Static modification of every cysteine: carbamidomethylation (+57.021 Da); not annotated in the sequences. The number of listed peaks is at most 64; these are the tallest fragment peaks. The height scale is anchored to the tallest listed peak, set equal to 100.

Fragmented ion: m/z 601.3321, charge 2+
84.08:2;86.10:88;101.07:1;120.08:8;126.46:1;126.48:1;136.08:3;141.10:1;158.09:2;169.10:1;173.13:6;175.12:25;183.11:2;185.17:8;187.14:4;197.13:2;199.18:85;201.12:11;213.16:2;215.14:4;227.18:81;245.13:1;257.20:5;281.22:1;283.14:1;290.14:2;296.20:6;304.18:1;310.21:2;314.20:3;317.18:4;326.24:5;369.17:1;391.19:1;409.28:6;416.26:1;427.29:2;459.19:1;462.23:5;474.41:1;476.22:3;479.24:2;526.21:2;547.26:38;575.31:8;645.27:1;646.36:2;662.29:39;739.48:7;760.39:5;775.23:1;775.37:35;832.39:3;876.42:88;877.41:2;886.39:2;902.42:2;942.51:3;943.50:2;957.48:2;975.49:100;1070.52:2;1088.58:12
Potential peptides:
#1 ILVTIDAWDR | 99%
Modifications: none
Matched intensity: 89%
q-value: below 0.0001
From protein: Chromosome disjunction protein 3 (SMACR_02796, A0A8S9A0Y7)
Protein positions: 439-448
Precursor neutral mass: 1200.650 Da
Ions assigned:
84.08:2 (?);86.10:88 (L/I immonium);101.07:1 (?);120.08:8 (?);126.46:1 (?);126.48:1 (?);136.08:3 (?);141.10:1 (?);158.09:2 (y1-NH3);169.10:1 (?);173.13:6 (VT-CO internal);175.12:25 (y1);183.11:2 (VT-H2O internal);185.17:8 (LV-CO internal);187.14:4 (TI-CO internal);197.13:2 (TI-H2O internal);199.18:85 (a2);201.12:11 (VT internal);213.16:2 (LV internal);215.14:4 (TI internal);227.18:81 (b2);245.13:1 (?);257.20:5 (?);281.22:1 (?);283.14:1 (?);290.14:2 (y2);296.20:6 (LVT-H2O internal);304.18:1 (?);310.21:2 (?);314.20:3 (LVT internal);317.18:4 (?);326.24:5 (b3);369.17:1 (?);391.19:1 (?);409.28:6 (b4-H2O);416.26:1 (?);427.29:2 (b4);459.19:1 (y3-NH3);462.23:5 (?);474.41:1 (?);476.22:3 (y3);479.24:2 (y8-H2O²⁺);526.21:2 (?);547.26:38 (y4);575.31:8 (?);645.27:1 (y5-NH3);646.36:2 (?);662.29:39 (y5);739.48:7 (?);760.39:5 (?);775.23:1 (?);775.37:35 (y6);832.39:3 (?);876.42:88 (y7);877.41:2 (?);886.39:2 (?);902.42:2 (?);942.51:3 (?);943.50:2 (?);957.48:2 (y8-H2O);975.49:100 (y8);1070.52:2 (?);1088.58:12 (y9)

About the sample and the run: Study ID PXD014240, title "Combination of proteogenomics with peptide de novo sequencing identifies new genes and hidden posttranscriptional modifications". The sample is from Sordaria macrospora. Conditions of this sample: strain: R19027 (wild type); genotype: wild type; genome: PRJNA391581; material: mycelium; time: 7 days; medium: BMM liquid medium; method: trypsin digestion, pH 8. The proteins underwent trypsin digestion.